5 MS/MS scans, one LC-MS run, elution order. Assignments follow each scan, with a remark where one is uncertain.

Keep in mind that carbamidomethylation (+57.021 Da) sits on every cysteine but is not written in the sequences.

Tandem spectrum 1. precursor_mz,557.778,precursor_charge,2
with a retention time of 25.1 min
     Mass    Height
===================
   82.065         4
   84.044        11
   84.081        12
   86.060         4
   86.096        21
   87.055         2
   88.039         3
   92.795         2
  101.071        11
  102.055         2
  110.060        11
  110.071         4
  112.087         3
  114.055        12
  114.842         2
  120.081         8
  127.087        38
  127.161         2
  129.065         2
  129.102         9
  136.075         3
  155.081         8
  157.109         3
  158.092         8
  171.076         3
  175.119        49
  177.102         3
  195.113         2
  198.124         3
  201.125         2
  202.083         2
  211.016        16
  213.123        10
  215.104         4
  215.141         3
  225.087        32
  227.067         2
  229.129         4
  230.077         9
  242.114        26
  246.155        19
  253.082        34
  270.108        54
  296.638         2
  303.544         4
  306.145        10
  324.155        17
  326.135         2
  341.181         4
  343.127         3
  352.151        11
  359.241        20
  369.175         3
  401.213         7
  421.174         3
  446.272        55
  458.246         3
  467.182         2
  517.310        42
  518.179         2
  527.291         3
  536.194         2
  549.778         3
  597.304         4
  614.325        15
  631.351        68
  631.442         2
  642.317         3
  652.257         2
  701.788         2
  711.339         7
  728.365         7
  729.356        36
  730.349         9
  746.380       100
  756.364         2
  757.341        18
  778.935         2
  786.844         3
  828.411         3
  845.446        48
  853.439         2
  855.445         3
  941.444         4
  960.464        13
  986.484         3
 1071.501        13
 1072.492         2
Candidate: [Delta:H(2)C(2)]-QDVDNASLAR (85%)
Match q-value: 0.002; Neutral mass: 1113.541 Da
Annotation:
mz,ion
175.119,y1
246.155,y2
359.241,y3
446.272,y4
517.310,y5
631.351,y6
746.380,y7
845.446,y8
155.081,b1
270.108,b2
369.175,b3
157.109,y1-H2O
158.092,y1-NH3
229.129,y2-NH3
614.325,y6-NH3
728.365,y7-H2O
729.356,y7-NH3
253.082,b2-NH3
352.151,b3-NH3
467.182,b4-NH3
652.257,b6-NH3
127.087,a1
242.114,a2
341.181,a3
201.125,int(SL)
202.083,int(DN-CO)
215.104,int(DV)
230.077,int(DN)
84.044,immonium Q-NH3
86.096,immonium L/I
87.055,immonium N
88.039,immonium D
101.071,immonium Q
112.087,immonium R-NH3

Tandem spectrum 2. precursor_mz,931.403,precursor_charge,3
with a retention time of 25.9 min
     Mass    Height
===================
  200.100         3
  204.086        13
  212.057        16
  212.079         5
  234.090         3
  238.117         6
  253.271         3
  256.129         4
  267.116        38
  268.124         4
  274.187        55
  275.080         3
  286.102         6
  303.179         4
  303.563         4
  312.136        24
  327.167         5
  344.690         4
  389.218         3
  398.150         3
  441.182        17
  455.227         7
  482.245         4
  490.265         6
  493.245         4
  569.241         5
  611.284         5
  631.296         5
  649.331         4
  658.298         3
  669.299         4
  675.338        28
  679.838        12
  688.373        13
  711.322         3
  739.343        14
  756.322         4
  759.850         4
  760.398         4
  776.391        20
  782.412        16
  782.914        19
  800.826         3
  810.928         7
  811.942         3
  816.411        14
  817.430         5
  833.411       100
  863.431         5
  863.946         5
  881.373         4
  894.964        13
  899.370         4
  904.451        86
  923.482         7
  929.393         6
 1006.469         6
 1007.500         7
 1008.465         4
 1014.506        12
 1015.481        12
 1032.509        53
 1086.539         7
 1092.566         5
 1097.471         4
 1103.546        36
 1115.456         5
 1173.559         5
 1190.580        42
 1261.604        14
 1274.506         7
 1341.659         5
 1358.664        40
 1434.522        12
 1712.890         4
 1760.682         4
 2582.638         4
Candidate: none found
Neutral mass: 2791.187 Da

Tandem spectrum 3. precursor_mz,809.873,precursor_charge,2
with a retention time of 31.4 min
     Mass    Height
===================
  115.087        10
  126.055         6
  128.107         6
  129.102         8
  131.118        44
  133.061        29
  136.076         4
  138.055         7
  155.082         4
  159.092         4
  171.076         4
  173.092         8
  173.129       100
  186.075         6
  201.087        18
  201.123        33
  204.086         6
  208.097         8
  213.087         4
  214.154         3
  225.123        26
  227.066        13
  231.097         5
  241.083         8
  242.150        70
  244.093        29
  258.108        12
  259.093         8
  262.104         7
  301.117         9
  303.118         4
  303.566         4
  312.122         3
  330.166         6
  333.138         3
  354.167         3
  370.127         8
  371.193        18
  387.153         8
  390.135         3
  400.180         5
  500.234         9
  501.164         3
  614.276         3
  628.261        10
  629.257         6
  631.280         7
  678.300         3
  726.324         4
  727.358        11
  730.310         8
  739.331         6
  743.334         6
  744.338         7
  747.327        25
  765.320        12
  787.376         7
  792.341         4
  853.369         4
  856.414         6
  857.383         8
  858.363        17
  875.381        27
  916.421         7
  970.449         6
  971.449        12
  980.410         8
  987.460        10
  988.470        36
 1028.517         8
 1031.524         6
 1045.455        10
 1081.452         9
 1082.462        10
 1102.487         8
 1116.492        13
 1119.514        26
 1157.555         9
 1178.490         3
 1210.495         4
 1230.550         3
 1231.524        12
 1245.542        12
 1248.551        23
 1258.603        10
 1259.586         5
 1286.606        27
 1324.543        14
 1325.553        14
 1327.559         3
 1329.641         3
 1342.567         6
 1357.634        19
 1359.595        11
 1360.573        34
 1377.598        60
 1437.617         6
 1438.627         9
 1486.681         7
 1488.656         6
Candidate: LQEEMLQREEAEN (99%)
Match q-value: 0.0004; Neutral mass: 1617.731 Da; Peptide ends: one end was not made by the enzyme
Annotation:
mz,ion
133.061,y1
262.104,y2
333.138,y3
747.327,y6
875.381,y7
988.470,y8
1119.514,y9
1248.551,y10
1377.598,y11
242.150,b2
371.193,b3
500.234,b4
631.280,b5
1028.517,b8
1157.555,b9
1286.606,b10
1357.634,b11
1486.681,b12
244.093,y2-H2O
857.383,y7-H2O
858.363,y7-NH3
970.449,y8-H2O
971.449,y8-NH3
1102.487,y9-NH3
1230.550,y10-H2O
1231.524,y10-NH3
1359.595,y11-H2O
1360.573,y11-NH3
225.123,b2-NH3
354.167,b3-NH3
214.154,a2
1258.603,a10
1329.641,a11
173.092,int(EA-CO)
201.087,int(EA)
231.097,int(EE-CO)
241.083,int(EE-H2O)
258.108,int(QE)
259.093,int(EE)
387.153,int(QEE)
390.135,int(EEM)

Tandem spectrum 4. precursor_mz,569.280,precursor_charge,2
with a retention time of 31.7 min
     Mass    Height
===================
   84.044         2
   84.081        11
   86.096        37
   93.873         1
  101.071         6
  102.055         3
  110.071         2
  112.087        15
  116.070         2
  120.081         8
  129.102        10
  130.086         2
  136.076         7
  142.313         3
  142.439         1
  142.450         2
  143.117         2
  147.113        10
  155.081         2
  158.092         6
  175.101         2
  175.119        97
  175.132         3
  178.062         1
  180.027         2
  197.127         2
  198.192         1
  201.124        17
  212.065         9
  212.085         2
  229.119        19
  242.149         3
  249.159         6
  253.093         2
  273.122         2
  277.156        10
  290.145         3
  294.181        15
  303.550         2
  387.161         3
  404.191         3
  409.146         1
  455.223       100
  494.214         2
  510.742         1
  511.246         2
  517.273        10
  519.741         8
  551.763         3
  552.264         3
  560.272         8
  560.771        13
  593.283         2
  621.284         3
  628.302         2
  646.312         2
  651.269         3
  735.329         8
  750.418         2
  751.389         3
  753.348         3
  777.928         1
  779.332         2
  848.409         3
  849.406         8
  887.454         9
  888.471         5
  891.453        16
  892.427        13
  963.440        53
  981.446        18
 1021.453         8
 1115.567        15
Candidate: VELQELNDR + a sodium ion in place of a proton (+21.982 Da) (site open) (90%)
Neutral mass: 1136.545 Da
Annotation:
mz,ion
175.119,y1
290.145,y2
404.191,y3
517.273,y4
646.312,y5
887.454,y7
519.741,y8(2+)
621.284,b5
848.409,b7
963.440,b8
158.092,y1-NH3
273.122,y2-NH3
387.161,y3-NH3
628.302,y5-H2O
1021.453,y8-NH3
510.742,y8-H2O(2+)
560.272,parent-H2O(2+)
560.771,parent-NH3(2+)
242.149,int(LQ)
84.044,immonium E-H2O
86.096,immonium L/I
101.071,immonium Q
102.055,immonium E
112.087,immonium R-NH3
511.246,y8-H2O(2+)+i

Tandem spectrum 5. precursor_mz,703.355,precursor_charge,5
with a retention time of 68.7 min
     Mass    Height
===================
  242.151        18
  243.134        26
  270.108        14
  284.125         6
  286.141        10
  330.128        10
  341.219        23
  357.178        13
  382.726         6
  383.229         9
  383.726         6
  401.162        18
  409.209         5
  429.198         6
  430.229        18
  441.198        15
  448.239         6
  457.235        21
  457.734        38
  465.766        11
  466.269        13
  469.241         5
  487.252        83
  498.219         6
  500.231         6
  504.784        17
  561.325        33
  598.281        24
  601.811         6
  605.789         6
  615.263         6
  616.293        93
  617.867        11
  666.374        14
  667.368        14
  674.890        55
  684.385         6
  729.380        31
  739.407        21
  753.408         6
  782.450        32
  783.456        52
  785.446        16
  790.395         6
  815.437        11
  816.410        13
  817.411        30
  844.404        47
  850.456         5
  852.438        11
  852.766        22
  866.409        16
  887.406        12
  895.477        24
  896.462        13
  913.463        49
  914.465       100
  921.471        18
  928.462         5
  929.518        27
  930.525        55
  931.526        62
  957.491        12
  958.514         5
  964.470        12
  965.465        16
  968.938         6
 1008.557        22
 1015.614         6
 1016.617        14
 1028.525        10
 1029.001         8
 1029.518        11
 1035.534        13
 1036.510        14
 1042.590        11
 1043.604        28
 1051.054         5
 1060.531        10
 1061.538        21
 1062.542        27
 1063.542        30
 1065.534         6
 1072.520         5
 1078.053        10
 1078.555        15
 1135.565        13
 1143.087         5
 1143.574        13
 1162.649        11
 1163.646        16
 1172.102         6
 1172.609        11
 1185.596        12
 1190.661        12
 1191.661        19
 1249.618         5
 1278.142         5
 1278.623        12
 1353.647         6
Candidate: GEVDVDVPKLEGDLKGPHVDVSGPDIDIEGPEGK as its M+1 isotope (90%)
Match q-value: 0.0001; Neutral mass: 3511.739 Da (M+1 peak)
Annotation:
mz,ion
430.229,y4
487.252,y5
616.293,y6
729.380,y7
844.404,y8
957.491,y9
1072.520,y10
286.141,b3
401.162,b4
500.231,b5
615.263,b6
1353.647,b13
1143.574,b22(2+)
1172.102,b23(2+)
1278.142,b25(2+)
852.438,b25(3+)
928.462,b27(3+)
1060.531,b31(3+)
469.241,y5-H2O
598.281,y6-H2O
1278.623,y25-NH3(2+)
921.471,b9-H2O
1035.534,b10-NH3
270.108,int(GPD)
284.125,int(EGP)
330.128,int(DVD)
429.198,int(VDVD)
441.198,int(PDID)
852.766,b25(3+)+i
1172.609,b23(2+)+i

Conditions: Sampled organism(s): Homo sapiens. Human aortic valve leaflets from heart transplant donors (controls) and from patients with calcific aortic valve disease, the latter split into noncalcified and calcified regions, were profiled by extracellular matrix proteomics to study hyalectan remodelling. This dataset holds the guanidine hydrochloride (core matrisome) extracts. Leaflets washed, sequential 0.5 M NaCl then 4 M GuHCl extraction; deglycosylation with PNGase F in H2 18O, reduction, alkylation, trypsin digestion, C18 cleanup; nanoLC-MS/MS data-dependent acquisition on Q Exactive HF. Cleavage enzyme: trypsin. Recorded with HCD fragmentation (instrument: Q Exactive HF).